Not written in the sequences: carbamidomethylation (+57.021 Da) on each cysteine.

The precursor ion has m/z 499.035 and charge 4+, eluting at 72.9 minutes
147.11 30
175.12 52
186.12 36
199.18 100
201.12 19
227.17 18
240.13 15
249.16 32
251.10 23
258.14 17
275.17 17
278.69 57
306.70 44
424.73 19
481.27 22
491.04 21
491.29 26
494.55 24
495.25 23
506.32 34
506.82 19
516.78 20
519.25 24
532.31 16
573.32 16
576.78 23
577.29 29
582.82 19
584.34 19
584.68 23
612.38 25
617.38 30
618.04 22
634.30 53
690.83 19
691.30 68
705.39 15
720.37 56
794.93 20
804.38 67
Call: IYKKGDIVDIKGMGTVQK [90%]
Chemical formula: C89H153N23O26S
Monoisotopic mass: 1992.1078 Da
Backbone bonds with an ion: 8 of 17
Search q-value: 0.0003
Observed mass: 1992.111 Da
Order taken from the database: I1-K3, K4-D6, I7-D9, G12-M13, G14-V16
What each peak is:
147.11 30 y1
175.12 52 unknown
186.12 36 unknown
199.18 100 unknown
201.12 19 unknown
227.17 18 unknown
240.13 15 unknown
249.16 32 a2
251.10 23 unknown
258.14 17 y2-NH3
275.17 17 y2
278.69 57 unknown
306.70 44 unknown
424.73 19 y8++
481.27 22 y9++
491.04 21 unknown
491.29 26 unknown
494.55 24 unknown
495.25 23 unknown
506.32 34 unknown
506.82 19 unknown
516.78 20 b9++
519.25 24 unknown
532.31 16 y5
573.32 16 b10++
576.78 23 unknown
577.29 29 unknown
582.82 19 unknown
584.34 19 unknown
584.68 23 unknown
612.38 25 unknown
617.38 30 unknown
618.04 22 unknown
634.30 53 unknown
690.83 19 unknown
691.30 68 unknown
705.39 15 b6
720.37 56 y7
794.93 20 y15++
804.38 67 unknown

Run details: Organisms in this study: Homo sapiens and Mus musculus. Enzyme used for proteolysis: trypsin. Instrument: Q Exactive.